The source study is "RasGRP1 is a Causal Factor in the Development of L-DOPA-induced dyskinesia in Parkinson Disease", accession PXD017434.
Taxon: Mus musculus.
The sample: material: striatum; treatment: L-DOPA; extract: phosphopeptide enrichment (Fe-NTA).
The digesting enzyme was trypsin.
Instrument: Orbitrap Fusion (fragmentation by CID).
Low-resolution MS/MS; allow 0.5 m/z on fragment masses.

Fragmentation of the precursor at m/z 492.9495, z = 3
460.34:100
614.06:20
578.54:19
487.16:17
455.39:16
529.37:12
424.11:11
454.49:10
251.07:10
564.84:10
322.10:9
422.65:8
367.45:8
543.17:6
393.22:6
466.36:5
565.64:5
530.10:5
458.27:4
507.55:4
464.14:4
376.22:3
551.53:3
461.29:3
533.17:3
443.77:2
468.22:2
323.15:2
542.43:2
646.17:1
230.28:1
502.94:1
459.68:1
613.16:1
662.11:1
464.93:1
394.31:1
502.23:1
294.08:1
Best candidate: [+42.0106]-AHAAAS[+79.9663]IK[+229.1629]K[+229.1629], probability 99%
Explained intensity: 77% | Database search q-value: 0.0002 | Protein match: Isoform 7 of Ankyrin-2 (Ank2, Q8C8R3-7) | Protein positions: 2-10 | Protein's organism: Mus musculus | Order not shown by the fragments: S6-I7
Peak assignments: b2 at 251.07; b3 at 322.10; y2 2+ at 367.45; y1 at 376.22; b4 at 393.22; b4 isotope at 394.31; y8 3+ at 455.39; y4-H3PO4 2+ at 458.27; precursor-H3PO4 3+ at 460.34; b5 at 464.14; precursor-H2O 3+ at 487.16; y4 2+ at 507.55; y6-H3PO4 2+ at 529.37; b6-H3PO4 at 533.17; y7-H3PO4 2+ at 564.84; y6 2+ at 578.54; y7 2+ at 614.06